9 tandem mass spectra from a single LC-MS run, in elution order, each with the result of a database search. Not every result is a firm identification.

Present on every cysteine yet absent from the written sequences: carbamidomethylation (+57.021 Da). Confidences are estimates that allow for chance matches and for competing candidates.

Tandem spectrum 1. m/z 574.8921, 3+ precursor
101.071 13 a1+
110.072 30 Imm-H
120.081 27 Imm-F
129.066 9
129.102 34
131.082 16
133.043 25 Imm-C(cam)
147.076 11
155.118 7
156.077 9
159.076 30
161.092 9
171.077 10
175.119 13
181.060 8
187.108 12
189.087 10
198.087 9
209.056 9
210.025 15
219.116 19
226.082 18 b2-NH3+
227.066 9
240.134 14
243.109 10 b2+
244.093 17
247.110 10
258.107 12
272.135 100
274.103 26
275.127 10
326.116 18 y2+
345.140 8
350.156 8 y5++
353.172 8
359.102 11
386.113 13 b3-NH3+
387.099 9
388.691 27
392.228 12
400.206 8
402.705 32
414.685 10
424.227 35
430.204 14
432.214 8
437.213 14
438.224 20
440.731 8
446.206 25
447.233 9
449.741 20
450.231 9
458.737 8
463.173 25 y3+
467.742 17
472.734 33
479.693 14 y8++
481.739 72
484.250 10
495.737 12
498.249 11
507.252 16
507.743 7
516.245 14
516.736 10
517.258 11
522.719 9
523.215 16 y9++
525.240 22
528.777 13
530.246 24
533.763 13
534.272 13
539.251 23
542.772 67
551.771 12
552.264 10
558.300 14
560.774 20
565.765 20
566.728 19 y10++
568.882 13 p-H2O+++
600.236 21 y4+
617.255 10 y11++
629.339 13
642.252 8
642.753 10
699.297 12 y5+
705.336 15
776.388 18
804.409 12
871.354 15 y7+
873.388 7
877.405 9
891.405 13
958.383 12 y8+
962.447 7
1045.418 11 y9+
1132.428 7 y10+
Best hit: QNCSTSSSGN(+0.98)VHHCF (98%)
Molecular formula: C67H99N23O27S2
Cleavages seen: 10 of 14

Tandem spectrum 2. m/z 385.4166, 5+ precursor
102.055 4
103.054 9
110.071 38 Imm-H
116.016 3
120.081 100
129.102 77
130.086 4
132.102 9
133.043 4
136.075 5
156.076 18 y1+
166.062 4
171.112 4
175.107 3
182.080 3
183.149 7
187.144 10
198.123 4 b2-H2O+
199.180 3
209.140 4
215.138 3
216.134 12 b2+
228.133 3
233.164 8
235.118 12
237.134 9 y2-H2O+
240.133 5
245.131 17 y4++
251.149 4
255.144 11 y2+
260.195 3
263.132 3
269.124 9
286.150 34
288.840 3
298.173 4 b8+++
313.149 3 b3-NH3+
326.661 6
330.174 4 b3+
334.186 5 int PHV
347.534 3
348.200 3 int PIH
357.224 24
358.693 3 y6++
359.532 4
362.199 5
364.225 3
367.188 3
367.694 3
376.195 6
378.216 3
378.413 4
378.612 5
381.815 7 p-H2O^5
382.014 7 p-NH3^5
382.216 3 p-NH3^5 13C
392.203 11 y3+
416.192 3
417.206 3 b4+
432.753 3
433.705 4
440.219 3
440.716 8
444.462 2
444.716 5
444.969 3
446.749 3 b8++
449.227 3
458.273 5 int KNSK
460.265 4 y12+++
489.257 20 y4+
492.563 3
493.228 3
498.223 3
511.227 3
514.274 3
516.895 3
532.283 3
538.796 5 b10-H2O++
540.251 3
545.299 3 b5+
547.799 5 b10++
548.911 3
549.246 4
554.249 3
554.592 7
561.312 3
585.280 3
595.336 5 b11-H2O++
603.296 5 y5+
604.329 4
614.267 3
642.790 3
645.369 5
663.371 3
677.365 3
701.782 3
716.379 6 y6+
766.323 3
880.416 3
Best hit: SKNSKPIHTTILNPHVH (99%)
Molecular formula: C85H139N27O24
Cleavages seen: 12 of 16

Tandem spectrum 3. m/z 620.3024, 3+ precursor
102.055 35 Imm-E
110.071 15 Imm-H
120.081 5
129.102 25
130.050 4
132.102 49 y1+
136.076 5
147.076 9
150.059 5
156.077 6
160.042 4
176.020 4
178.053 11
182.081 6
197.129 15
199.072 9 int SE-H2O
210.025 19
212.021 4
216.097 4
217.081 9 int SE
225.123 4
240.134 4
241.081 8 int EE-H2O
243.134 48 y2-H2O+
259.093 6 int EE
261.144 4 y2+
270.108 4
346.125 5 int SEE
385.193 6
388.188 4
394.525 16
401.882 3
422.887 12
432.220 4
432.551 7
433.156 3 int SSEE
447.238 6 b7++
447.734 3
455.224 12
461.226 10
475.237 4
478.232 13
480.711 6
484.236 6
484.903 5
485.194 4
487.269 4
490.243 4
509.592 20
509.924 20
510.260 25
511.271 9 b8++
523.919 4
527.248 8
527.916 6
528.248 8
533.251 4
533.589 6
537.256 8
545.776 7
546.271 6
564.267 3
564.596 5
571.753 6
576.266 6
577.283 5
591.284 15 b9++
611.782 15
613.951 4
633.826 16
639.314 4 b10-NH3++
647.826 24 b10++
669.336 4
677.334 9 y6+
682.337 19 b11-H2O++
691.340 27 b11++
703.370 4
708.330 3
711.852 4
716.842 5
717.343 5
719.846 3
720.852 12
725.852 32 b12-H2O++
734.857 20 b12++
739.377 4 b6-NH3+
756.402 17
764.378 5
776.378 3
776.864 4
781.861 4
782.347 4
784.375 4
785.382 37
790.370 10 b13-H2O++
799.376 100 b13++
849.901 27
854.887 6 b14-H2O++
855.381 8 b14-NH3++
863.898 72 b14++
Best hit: SRQRVEHQCLSSEEL picked at isotope +1 (99%)
Molecular formula: C74H124N26O28S
Cleavages seen: 8 of 14

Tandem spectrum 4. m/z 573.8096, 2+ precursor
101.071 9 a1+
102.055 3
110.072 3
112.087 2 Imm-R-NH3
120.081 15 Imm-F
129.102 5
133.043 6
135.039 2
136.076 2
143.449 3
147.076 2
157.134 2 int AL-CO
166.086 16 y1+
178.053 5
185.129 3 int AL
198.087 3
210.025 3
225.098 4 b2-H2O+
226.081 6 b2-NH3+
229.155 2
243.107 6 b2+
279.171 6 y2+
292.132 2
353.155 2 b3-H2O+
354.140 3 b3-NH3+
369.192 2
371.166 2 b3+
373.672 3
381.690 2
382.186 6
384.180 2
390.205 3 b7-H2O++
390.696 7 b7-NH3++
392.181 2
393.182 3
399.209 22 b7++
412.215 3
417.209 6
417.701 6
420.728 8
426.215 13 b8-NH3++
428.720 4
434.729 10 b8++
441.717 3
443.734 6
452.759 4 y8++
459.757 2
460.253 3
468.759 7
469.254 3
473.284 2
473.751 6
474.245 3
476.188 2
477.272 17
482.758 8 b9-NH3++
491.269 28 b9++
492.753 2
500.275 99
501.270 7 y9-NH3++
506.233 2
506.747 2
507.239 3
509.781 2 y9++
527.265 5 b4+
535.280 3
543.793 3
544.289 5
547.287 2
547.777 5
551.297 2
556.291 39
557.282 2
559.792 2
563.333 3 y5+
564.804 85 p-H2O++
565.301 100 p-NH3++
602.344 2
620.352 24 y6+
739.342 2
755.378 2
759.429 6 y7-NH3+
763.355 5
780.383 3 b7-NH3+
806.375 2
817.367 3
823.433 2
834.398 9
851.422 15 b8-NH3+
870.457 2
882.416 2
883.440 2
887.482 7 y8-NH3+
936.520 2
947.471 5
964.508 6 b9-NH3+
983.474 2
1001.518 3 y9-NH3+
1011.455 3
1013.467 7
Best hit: QNQRGGRALF (99%)
Molecular formula: C48H79N19O14
Cleavages seen: 8 of 9

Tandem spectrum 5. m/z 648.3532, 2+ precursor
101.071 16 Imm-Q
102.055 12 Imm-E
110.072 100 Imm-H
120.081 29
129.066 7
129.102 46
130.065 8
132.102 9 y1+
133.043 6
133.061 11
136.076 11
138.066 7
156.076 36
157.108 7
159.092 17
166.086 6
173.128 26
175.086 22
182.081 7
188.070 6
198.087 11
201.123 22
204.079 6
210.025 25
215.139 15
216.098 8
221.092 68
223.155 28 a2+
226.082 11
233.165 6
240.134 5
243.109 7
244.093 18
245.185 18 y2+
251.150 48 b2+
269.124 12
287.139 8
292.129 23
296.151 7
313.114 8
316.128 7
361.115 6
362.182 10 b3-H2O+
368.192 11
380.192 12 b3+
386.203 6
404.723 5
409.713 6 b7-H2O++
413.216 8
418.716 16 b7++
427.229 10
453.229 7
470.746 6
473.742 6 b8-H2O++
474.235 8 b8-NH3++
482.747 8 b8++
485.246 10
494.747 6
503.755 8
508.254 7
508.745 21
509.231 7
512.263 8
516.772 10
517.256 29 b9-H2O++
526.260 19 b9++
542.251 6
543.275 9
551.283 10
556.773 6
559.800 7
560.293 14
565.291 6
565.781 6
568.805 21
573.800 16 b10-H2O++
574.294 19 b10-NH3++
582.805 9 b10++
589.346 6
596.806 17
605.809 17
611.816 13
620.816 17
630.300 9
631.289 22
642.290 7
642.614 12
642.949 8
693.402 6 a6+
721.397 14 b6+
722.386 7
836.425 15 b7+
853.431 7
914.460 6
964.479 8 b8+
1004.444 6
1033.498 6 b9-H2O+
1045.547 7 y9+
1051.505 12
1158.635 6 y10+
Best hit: HLEKNVN(+0.98)QSLL (80%); or HLEKN(+0.98)VNQSLL (15%)
These differ only in where the modification sits.

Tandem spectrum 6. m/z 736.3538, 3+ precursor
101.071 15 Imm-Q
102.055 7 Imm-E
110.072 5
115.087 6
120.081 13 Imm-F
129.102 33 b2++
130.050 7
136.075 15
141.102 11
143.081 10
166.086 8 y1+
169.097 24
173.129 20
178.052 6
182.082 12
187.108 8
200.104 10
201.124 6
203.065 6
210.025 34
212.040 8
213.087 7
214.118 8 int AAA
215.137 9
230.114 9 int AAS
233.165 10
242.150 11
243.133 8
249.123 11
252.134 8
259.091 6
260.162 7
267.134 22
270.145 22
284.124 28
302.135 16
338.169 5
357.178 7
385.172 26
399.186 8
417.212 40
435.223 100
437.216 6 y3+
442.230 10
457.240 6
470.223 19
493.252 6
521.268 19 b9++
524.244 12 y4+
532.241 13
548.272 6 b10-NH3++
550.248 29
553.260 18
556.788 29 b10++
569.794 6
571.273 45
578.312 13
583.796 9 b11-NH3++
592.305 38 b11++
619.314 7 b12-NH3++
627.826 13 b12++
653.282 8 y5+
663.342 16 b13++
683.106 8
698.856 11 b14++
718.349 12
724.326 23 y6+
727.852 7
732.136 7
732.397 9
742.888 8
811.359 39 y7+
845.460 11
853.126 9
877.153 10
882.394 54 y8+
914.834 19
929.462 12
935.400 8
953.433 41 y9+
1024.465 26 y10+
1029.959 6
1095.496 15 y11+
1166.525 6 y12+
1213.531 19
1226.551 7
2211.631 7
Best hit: KKQQEEAQAAAAAASAESRDF (90%)
Molecular formula: C91H147N29O35
Cleavages seen: 12 of 20

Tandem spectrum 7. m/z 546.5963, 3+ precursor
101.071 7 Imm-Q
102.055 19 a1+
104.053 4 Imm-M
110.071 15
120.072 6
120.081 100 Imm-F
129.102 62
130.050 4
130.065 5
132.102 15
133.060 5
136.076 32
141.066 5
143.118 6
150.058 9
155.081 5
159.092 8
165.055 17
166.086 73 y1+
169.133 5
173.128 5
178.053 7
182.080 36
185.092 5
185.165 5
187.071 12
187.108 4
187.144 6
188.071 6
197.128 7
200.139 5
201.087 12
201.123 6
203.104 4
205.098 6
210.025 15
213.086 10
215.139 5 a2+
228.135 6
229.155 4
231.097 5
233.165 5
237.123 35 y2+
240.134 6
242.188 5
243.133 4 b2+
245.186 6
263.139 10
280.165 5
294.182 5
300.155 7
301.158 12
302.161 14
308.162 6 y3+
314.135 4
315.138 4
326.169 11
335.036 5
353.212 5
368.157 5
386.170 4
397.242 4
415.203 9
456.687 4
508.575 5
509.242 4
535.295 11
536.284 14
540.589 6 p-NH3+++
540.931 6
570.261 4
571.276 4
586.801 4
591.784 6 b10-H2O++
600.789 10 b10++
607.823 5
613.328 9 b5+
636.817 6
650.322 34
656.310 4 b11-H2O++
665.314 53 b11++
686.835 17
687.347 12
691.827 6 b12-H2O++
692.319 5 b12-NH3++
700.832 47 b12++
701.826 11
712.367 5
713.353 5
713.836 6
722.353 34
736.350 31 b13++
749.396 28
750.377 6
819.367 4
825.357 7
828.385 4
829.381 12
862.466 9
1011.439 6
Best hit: ELRVDMRDGQEAAF picked at isotope +1 (90%)
Molecular formula: C68H109N21O24S
Cleavages seen: 6 of 13

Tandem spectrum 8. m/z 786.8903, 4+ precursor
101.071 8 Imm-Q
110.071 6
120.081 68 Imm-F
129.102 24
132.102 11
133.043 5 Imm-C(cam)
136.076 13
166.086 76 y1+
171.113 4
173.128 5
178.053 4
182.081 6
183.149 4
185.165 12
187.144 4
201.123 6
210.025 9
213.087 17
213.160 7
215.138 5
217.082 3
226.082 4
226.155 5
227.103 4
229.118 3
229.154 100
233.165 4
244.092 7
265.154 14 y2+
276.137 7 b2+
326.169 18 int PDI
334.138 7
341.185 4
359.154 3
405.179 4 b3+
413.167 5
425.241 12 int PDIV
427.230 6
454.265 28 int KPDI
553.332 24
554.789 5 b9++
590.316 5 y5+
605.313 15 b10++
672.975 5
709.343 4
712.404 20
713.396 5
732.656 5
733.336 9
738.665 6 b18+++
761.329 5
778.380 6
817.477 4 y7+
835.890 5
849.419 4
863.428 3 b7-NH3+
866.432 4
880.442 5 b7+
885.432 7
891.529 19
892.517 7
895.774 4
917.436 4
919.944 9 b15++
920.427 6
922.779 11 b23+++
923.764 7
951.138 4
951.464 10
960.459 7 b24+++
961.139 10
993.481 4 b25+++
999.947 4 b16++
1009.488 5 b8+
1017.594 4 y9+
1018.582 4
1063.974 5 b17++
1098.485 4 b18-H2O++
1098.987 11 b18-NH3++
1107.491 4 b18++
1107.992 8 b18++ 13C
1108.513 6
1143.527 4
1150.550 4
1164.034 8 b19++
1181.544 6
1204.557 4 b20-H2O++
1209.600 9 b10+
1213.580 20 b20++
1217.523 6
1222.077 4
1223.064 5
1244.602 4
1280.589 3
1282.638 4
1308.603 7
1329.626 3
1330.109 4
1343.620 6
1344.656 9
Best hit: M(+15.99)KEKIFSEVTPKCEDCQSLVKPDIVF picked at isotope +1 (98%)
Molecular formula: C138H223N33O44S3
Cleavages seen: 16 of 25

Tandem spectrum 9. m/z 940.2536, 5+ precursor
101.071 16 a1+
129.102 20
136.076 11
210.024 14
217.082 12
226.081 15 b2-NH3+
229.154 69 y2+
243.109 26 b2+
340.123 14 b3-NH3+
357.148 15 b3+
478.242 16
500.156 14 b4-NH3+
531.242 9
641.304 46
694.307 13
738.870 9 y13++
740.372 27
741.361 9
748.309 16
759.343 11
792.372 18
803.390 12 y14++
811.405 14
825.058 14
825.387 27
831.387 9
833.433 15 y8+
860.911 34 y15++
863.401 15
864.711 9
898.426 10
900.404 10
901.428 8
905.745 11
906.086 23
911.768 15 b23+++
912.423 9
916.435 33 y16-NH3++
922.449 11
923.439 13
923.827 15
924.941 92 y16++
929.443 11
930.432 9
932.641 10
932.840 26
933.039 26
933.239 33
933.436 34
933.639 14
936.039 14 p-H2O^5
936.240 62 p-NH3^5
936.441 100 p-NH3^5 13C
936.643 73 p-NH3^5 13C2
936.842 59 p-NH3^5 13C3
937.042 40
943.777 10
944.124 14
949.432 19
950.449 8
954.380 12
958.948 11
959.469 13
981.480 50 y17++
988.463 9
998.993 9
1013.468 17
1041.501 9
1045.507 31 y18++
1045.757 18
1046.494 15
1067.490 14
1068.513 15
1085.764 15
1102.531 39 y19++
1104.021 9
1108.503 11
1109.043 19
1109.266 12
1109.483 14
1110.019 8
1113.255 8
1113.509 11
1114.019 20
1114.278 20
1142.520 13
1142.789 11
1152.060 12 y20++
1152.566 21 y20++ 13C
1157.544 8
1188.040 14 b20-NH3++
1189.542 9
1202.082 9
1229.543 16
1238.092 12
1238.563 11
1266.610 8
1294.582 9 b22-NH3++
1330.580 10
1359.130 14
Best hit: QNNCGETEQDTEKM(+15.99)KKILEVVNQIQDEERMVQSQKSSSPL picked at isotope +3 (80%); or QNNCGETEQDTEKM(+15.99)KKILEVVN(+0.98)QIQDEERMVQSQKSSSPL picked at isotope +2 (10%)
The extra dalton could be deamidation or an isotope peak.

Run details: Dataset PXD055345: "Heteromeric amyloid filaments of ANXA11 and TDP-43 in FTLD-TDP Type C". The sample is from Homo sapiens. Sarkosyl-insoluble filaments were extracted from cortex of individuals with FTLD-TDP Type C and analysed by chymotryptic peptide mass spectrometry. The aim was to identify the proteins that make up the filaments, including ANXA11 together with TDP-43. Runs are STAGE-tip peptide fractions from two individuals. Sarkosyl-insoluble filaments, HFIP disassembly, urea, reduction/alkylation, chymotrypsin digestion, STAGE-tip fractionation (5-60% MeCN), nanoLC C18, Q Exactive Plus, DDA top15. Recorded for this sample: material: prefrontal cortex, sarkosyl-insoluble filament extract; clinical group: FTLD-TDP type C; extract: sarkosyl-insoluble, chymotrypsin digest; fraction: 1. Enzyme: chymotrypsin. Setup: Q Exactive Plus, HCD.